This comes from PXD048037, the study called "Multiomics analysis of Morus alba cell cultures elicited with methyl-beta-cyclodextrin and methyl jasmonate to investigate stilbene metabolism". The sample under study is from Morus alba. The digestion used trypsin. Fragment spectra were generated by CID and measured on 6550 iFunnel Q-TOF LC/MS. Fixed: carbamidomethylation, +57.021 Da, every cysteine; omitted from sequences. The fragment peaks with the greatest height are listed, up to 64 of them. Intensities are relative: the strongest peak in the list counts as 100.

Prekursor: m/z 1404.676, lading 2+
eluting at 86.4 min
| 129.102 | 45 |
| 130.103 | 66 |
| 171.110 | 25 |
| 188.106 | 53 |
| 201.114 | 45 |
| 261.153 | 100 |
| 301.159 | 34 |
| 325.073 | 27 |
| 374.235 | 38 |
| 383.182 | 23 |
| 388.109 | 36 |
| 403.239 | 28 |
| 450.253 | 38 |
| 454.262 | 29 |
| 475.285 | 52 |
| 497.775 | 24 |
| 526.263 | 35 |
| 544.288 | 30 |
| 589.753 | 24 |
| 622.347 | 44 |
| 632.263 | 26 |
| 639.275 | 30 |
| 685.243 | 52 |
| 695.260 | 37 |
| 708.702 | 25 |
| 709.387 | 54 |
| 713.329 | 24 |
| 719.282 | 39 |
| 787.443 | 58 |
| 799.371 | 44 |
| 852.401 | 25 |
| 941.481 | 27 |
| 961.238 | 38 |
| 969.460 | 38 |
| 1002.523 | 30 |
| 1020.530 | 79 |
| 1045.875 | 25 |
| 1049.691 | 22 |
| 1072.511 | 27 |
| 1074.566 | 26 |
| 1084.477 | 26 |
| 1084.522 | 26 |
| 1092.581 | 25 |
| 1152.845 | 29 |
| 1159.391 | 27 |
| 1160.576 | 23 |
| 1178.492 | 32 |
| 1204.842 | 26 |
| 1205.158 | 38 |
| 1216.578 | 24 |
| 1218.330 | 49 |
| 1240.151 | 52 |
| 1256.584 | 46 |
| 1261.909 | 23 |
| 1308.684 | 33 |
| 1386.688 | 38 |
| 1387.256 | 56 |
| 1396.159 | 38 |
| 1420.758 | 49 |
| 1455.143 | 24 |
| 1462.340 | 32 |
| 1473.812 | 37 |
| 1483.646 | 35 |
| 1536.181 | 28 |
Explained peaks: 261.153 [y3], 374.235 [y4], 475.285 [y5], 622.347 [y6], 709.387 [y7], 1020.530 [y10], 1420.758 [y14], 526.263 [b5], 799.371 [b8], 969.460 [b10], 1084.477 [b11], 129.102 [y1-H2O], 1002.523 [y10-H2O], 852.401 [b9-H2O], 1483.646 [b15-H2O], 1396.159 [precursor-NH3(2+)]
Putative IDs:
1. LPSPMGESAVDCGSLSSLPDVSFTIGGK [highly likely, 90%]
PTMs: only the fixed ones; Formula: C120H194N30O43S2; Calculated monoisotopic mass: 2807.3357 Da; Intensity explained: 31%; Bond coverage: 11 of 27; Protein: Aspartic proteinase (L484_008067, W9RRG4); Location: 422-449; Neutral mass: 2807.337 Da; Order not shown by the fragments: L1-M5, G6-S8, A9-V10, C12-S14, L15-L18, P19-V21, G26-K28